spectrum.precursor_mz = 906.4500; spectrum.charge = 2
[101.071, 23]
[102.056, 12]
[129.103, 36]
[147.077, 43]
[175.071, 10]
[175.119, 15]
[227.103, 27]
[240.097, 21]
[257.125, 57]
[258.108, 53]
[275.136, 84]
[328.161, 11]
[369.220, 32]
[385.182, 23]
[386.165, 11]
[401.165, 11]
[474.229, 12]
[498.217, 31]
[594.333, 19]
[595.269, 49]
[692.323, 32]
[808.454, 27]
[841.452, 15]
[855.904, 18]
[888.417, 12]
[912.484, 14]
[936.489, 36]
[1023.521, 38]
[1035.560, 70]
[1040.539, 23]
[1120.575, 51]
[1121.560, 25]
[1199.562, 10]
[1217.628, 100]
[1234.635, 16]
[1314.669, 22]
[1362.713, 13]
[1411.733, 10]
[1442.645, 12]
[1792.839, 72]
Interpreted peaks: 147.08 is y1 +Q; 275.14 is y2 +Q; 474.23 is y4 +AQ; 1023.52 is y9; 1120.58 is y10 +P; 1217.63 is y11 +P; 1314.67 is y12 +P; 1411.73 is y13 +P; 175.07 is b2 +SS; 401.17 is b4 +EP; 498.22 is b5 +P; 595.27 is b6 +P; 692.32 is b7 +P; 257.13 is y2-H2O; 258.11 is y2-NH3; 385.18 is y3-H2O; 386.17 is y3-NH3; 227.10 is EP internal; 328.16 is AQQ internal; 101.07 is immonium Q; 102.06 is immonium E
Best match: SSEPPPPPPPQQVAQQQ
Conf.: confident
Modifications: none; Formula: C79H122N22O27; Monoisotopic mass: 1810.8850 Da; Mass error: +0.3 ppm; Backbone bonds with an ion: 9 of 16; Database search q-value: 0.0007; Neutral mass: 1810.885 Da; Order not shown by the fragments: E3-P4, P9-V13, A14-Q15

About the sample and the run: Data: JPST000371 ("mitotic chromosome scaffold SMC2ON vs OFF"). Sample species: Gallus gallus. Sample conditions: material: mitotic chromosome scaffold; silac mix: SMC2 on versus SMC2 off. The digest was prepared with trypsin. Spectrometer: LTQ Orbitrap Velos.